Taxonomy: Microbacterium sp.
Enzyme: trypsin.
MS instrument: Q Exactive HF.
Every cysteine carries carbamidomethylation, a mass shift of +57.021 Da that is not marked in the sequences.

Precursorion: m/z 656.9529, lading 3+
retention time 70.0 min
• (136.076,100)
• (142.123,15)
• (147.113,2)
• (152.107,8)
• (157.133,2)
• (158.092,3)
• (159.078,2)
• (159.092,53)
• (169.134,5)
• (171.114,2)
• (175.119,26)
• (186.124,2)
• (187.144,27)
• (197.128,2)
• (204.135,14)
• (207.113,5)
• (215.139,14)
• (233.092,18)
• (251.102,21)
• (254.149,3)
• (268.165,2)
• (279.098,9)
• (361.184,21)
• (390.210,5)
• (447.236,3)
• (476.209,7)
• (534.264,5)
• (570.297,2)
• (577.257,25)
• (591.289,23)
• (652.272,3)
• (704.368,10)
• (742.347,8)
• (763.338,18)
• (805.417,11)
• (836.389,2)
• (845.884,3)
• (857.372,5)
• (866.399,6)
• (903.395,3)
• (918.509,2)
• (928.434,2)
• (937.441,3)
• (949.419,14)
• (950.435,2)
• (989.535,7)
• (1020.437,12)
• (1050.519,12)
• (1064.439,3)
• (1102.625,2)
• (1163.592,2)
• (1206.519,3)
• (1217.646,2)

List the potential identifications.
YDGDGRLQDWWTDADR
Assignment confidence: 99%

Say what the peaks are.
ion	m/z
immonium Y	136.08
y1-NH3	158.09
immonium W	159.09
y1	175.12
a2	251.10
b2	279.10
y3	361.18
y4	476.21
y5	577.26
y6	763.34
y14 2+	845.88
y15 2+	903.40
y7	949.42
b9	1020.44
y8	1064.44
b10	1206.52
Likely interfering peptide: LTGVENHDIALTLGSGWGK (3+), giving y1 147.11, y2 204.14, b2 215.14, y4 447.24, y5 534.26, y6 591.29, y7 704.37, y8 805.42, b8 866.40, y9 918.51, y10 989.54, b10 1050.52, y11 1102.63, y12 1217.65